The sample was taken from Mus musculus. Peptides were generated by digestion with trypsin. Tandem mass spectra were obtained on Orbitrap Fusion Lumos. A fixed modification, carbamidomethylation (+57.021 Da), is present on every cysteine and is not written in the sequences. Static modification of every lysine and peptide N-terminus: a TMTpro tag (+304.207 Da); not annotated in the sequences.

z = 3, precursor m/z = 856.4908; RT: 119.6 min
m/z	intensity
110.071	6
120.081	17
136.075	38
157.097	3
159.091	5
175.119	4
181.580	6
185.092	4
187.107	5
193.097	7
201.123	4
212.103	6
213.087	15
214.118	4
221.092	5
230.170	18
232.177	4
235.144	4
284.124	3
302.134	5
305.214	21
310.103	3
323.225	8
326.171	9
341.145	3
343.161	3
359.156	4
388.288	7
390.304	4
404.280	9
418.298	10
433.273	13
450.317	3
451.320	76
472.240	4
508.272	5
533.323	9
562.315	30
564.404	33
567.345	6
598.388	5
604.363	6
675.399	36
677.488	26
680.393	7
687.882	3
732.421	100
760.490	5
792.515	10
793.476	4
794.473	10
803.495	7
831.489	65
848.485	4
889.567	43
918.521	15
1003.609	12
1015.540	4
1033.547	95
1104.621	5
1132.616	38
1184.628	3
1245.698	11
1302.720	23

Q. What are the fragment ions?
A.
y1 +K: 451.320
y2 +L: 564.404
y3 +L: 677.488
y4 +D: 792.515
y5 +P: 889.567
y6 +N: 1003.609
b1 +Q: 433.273
b2 +E: 562.315
b3 +L: 675.399
b4 +G: 732.421
b5 +V: 831.489
b6 +S: 918.521
b7 +D: 1033.547
b8 +V: 1132.616
b9 +L: 1245.698
b10 +G: 1302.720
b7-H2O: 1015.540
a5: 803.495
a8: 1104.621
GV internal: 157.097
PD-CO internal: 185.092
VS internal: 187.107
GY-CO internal: 193.097
NP internal: 212.103
PD internal: 213.087
VN internal: 214.118
GY internal: 221.092
VSD-H2O internal: 284.124
VSD internal: 302.134
PDL internal: 326.171
GVSD internal: 359.156
immonium Y: 136.075
whole tag: 305.214

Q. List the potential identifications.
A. QELGVSDVLGYVNPDLLK
Confidence: very high

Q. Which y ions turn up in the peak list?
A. y1, y2, y3, y4, y5 and y6.

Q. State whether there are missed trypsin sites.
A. Zero missed sites.

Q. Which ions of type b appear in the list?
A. b1, b2, b3, b4, b5, b6, b7, b8, b9 and b10.